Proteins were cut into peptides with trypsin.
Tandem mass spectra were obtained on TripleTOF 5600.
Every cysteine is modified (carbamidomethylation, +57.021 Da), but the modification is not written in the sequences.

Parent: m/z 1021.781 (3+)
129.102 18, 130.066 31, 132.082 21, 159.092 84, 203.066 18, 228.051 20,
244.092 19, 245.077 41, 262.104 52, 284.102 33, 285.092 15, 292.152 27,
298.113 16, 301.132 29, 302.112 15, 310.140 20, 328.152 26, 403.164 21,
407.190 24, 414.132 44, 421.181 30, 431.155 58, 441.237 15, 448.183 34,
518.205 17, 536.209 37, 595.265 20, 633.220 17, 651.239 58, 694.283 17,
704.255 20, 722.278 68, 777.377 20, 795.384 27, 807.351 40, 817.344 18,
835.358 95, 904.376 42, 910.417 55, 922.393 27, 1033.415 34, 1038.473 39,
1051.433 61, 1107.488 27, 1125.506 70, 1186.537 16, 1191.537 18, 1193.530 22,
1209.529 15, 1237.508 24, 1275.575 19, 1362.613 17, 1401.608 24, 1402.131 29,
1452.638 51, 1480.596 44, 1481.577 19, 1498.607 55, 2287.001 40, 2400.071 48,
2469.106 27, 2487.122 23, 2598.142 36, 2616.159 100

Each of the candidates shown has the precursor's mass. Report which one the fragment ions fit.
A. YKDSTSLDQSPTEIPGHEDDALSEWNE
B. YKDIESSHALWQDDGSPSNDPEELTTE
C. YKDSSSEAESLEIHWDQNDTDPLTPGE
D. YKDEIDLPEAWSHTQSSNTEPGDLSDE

YKDSTSLDQSPTEIPGHEDDALSEWNE (A).

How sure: 0.99
Annotation: 159.09 (immonium W), 203.07 (internal DS), 244.09 (y2-H2O+), 245.08 (y2-NH3+), 262.10 (y2+), 301.13 (internal WN), 310.14 (internal PTE-H2O), 328.15 (internal PTE), 403.16 (internal SEW), 407.19 (b3+), 421.18 (internal PGHE), 431.16 (y3-NH3+), 441.24 (internal PTEI), 448.18 (y3+), 536.21 (internal PGHED), 595.27 (b5+), 651.24 (internal PGHEDD), 777.38 (b7-H2O+), 795.38 (b7+), 910.42 (b8+), 1038.47 (b9+), 1107.49 (b10-H2O+), 1125.51 (b10+), 1191.54 (y21++), 1401.61 (b25++), 1452.64 (b13+), 1480.60 (y13-H2O+), 1481.58 (y13-NH3+), 1498.61 (y13+), 2287.00 (b21+), 2400.07 (b22+), 2469.11 (y22+), 2487.12 (b23+), 2598.14 (b24-H2O+), 2616.16 (b24+)